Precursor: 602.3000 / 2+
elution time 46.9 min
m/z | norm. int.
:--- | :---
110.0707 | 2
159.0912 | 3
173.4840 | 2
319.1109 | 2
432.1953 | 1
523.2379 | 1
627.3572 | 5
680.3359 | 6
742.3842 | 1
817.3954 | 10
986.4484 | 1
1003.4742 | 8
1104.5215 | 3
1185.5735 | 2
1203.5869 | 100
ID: VTWHGRGDYL
Estimated probability: 90%
Elemental formula: C55H78N16O15 | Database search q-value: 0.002 | Taxon: Homo sapiens | Precursor neutral mass: 1202.585 Da
Identified fragments:
ion	m/z
y6	680.34
y7	817.40
y8	1003.47
y9	1104.52
y8-NH3	986.45
prec	1203.59
immonium H	110.07
immonium W	159.09

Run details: The biological material was derived from Homo sapiens. Experimental condition: run type: fraction series; strain: SK-N-MC expressing HLA-A*02:01; material: cells; health: Ewing sarcoma; treatment: untreated; extract: HLA class I peptides (bb7.2 immunoprecipitation); fraction: 9. Protease digestion: not performed. The instrument was Orbitrap Fusion.